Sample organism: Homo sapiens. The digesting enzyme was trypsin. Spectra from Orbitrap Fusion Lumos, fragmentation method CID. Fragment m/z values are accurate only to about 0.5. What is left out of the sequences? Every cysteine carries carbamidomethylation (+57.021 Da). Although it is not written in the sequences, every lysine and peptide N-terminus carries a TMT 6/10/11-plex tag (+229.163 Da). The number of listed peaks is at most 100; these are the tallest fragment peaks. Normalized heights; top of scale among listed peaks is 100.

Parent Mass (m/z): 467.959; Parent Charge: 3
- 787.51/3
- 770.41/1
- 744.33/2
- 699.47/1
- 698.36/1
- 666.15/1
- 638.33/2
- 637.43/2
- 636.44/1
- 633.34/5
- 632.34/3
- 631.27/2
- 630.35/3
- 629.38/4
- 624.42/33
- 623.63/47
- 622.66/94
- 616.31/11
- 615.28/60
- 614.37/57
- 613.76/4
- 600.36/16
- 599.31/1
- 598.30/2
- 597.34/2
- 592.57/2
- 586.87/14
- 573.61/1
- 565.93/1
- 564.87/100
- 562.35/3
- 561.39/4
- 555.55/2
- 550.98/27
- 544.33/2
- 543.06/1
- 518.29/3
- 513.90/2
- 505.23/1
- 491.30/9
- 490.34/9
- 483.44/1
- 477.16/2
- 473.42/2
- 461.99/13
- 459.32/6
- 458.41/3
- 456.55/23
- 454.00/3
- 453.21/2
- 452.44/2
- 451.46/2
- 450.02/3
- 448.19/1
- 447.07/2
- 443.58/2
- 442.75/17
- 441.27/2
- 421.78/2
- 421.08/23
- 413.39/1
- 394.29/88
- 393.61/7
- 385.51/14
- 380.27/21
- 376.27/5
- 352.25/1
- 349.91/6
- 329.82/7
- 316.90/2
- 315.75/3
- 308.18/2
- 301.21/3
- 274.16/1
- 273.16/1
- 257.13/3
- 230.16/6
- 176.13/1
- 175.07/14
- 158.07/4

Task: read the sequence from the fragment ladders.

The precursor is at m/z 467.959, its charge is 3+, and its neutral mass is 1400.855 Da.

The y ions, taken from the C-terminus, build up from water plus a proton (19.018):
y1 175.07: +156.05 = R
y3 421.08: +246.01 = a gap that may be D + M, or F + V, or M(+15.99) + V (this step gives no order)
y4 518.29: +97.21 = P
y5 615.28: +96.99 = P
y6 744.33: +129.05 = E
Final y -> MH+: 657.53 = a gap that may be A + K(+229.16), after taking off the terminal +229.16 (this step gives no order)

b series (read from the N-terminus; start 1.007, a proton):
b1 301.21: +300.20 = A with the terminal +229.16
b3 787.51: +486.30 = a gap that may be E + K(+229.16) (this step gives no order)

The complement of y 744.33 lies 357.33 from b 301.21: K(+229.16)

That gives AKEPP[246.01]R; these steps do not settle the rest.

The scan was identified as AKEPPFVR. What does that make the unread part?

246.01 Da is FV, whose residues add up to 246.137.
Calculated mass 1400.855 Da; observed 1400.855 Da.

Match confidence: 99%
Peak identities:
175.07: y1
421.08: y3
518.29: y4
615.28: y5
744.33: y6
301.21: b1
787.51: b3
394.29: b3^2
442.75: b4^2
491.30: b5^2
564.87: b6^2
614.37: b7^2
158.07: y1-NH3
257.13: y2-NH3
461.99: prec-H2O^3
616.31: y5 13C